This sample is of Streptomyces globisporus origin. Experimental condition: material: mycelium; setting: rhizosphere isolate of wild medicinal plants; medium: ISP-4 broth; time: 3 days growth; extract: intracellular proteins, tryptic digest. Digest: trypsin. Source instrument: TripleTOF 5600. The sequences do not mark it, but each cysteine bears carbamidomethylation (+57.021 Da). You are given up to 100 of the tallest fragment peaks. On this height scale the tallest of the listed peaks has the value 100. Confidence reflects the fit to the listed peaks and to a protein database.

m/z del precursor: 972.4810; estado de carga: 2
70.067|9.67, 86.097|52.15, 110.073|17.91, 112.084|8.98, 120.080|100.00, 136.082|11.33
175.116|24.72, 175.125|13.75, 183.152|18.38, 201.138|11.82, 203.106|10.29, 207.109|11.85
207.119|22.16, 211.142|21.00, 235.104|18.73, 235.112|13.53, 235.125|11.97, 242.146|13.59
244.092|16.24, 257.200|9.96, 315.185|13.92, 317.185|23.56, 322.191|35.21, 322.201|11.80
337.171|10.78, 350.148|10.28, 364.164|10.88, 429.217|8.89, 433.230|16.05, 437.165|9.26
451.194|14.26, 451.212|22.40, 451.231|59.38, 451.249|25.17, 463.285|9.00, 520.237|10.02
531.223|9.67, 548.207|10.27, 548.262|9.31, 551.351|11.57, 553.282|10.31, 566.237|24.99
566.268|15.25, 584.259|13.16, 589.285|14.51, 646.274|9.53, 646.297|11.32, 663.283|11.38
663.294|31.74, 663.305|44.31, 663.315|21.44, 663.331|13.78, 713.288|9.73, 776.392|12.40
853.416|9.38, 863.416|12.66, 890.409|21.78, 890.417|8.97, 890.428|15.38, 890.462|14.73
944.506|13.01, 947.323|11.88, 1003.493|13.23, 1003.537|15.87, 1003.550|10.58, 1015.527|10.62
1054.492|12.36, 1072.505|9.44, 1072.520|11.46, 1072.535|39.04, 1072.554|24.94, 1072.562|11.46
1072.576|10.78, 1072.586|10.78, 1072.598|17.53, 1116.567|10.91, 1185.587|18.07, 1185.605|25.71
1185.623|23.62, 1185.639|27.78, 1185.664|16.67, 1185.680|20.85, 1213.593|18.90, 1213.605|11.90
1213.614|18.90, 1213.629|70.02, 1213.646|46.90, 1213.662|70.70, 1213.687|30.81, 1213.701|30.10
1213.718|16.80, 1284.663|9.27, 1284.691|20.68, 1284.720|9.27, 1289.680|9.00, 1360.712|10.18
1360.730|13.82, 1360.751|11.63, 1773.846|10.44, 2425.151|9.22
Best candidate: WTNEEVLGALLEEVEGR
Reliability: highly likely, 90%
Lower-ranked matches: n/a
Mods: none; Calculated monoisotopic mass: 1942.9636 Da; Precursor error: -8.3 ppm; Explained intensity: 9%; Bond coverage: 8 of 16; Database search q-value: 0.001; Precursor neutral mass: 1942.947 Da; Order not fixed by the main ion series: W1-E4, L10-E12, E13-G16
Ions assigned: immonium L/I 86.10 | y1 175.12 | b4 531.22 | y5 589.29 | y8 944.51 | y9 1015.53 | y10 1072.56 | y11 1185.64 | y12 1284.72